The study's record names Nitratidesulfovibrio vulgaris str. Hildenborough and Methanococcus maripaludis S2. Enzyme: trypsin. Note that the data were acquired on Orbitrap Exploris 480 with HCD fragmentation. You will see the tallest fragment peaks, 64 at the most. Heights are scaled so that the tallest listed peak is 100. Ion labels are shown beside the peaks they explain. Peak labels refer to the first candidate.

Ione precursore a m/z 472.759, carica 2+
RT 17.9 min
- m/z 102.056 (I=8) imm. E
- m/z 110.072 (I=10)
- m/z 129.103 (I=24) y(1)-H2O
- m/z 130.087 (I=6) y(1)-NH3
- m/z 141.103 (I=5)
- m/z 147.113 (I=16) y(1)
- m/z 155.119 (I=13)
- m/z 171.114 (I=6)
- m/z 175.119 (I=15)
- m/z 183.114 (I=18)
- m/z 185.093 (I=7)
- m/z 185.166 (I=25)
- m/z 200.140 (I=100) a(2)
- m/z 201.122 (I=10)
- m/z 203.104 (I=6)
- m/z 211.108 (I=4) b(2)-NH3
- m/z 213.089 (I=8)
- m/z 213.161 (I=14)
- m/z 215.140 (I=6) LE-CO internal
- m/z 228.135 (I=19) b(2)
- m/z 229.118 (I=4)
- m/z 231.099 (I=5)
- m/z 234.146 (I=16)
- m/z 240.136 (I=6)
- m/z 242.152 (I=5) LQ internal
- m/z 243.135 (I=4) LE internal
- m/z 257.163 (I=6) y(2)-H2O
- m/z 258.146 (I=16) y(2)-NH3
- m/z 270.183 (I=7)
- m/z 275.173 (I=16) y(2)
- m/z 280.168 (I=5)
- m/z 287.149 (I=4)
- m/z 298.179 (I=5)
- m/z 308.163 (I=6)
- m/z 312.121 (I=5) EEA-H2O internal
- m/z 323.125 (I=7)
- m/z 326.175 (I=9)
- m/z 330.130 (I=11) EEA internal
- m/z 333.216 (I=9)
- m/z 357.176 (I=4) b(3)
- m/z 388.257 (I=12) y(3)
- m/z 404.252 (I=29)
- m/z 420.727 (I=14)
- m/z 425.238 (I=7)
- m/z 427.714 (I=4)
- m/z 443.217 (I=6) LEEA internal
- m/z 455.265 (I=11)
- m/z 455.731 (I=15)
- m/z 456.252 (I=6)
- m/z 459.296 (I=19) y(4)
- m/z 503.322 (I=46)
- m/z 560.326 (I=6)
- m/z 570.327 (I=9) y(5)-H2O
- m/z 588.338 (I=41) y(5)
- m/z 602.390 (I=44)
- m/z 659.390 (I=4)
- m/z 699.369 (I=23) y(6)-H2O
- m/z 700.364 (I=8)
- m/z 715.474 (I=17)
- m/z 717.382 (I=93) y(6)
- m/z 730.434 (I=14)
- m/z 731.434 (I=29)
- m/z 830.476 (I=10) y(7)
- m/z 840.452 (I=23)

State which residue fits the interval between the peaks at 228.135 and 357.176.
The residue mass of glutamate (E) is 129.043, which matches the gap of 129.041.

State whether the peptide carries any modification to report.
None to report.

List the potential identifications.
{"NLEEALQK": 0.99}

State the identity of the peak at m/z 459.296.
The ion observed at m/z 459.296 is y(4). It represents the last 4 residues (ALQK), charge 1+.

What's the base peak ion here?
Ion a(2) is the peak at m/z 200.140: the first 2 residues (NL), charge 1+, minus CO.

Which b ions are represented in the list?
b2 and b3.

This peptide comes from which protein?
Carbamoyl phosphate synthase large chain (carB, Q6LYH8, Methanococcus maripaludis), residues 387 to 394.